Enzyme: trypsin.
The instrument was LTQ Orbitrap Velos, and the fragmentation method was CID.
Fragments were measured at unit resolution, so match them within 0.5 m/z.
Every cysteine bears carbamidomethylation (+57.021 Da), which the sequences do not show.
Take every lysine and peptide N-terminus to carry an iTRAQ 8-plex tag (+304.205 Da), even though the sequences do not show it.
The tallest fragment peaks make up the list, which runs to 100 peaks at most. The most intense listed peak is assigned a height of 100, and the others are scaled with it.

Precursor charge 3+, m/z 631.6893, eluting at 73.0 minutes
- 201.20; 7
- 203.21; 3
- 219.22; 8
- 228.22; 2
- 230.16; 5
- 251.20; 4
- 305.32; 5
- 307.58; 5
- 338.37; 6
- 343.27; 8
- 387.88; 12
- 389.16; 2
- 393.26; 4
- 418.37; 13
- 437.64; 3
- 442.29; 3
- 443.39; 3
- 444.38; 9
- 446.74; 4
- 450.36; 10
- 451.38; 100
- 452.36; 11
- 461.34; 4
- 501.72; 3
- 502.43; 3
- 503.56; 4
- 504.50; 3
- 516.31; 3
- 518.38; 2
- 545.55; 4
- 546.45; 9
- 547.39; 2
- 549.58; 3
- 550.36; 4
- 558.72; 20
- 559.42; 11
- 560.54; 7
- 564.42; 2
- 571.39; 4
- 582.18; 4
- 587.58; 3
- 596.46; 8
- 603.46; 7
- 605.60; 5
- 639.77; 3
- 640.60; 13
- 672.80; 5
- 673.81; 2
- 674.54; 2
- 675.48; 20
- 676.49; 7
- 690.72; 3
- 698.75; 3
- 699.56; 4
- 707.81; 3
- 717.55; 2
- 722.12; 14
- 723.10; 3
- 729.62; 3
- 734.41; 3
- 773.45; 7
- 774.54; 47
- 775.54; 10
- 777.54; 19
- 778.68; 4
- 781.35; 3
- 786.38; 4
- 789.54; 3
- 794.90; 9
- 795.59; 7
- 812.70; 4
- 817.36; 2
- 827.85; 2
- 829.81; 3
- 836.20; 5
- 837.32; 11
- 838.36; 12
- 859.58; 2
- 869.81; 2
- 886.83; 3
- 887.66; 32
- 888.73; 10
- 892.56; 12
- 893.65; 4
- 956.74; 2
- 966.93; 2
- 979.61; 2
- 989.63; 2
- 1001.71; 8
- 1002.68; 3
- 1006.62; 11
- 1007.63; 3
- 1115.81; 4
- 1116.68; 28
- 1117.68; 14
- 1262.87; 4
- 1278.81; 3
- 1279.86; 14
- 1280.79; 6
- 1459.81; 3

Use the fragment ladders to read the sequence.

The precursor m/z of 631.6893 at charge 3+ translates to a neutral mass of 1892.046 Da.

y series, C-terminal residue first, counted from water plus a proton (19.018):
y1 451.38: +432.36 = K(+304.21)
y3 777.54: +326.16 = a gap consistent with Y + Y
y4 892.56: +115.02 = D
y5 1006.62: +114.06 = N
Remainder from the last y ion to MH+: 886.43 = an unassigned stretch

In the b series, reading runs from the N-terminus and begins at a proton (1.007):
b1 418.37: +417.36 = L/I with the terminal +304.21
b2 546.45: +128.08 = Q
b3 675.48: +129.03 = E
b4 774.54: +99.06 = V
b5 887.66: +113.12 = L/I
b6 1001.71: +114.05 = N
b7 1116.68: +114.97 = D
b8 1279.86: +163.18 = Y
Gap between the last b ion and the whole peptide (MH+, less water): 595.18 = possibly K(+304.21) + Y (order not shown)

Joining the ladders at b 1279.86 and y 451.38: 162.82 = Y

The peptide comes out as LQEVLNDYYK, calculated mass 1892.050 Da. The mass differences alone cannot distinguish L from I.

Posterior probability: 99%
Peak annotations: b4 2+ = 387.88, b1 = 418.37, b5 2+ = 444.38, y1 = 451.38, y1 iso1 = 452.36, b2 = 546.45, b2 iso1 = 547.39, b7 2+ = 558.72, y2-H2O = 596.46, b8 2+ = 640.60, y8 2+ = 674.54, b3 = 675.48, b3 iso1 = 676.49, b9 2+ = 722.12, b4 = 774.54, b4 iso1 = 775.54, y3 = 777.54, y3 iso1 = 778.68, b5 = 887.66, b5 iso1 = 888.73, y4 = 892.56, y4 iso1 = 893.65, b6 = 1001.71, b6 iso1 = 1002.68, y5 = 1006.62, y5 iso1 = 1007.63, b7 = 1116.68, b7 iso1 = 1117.68, b8 = 1279.86, b8 iso1 = 1280.79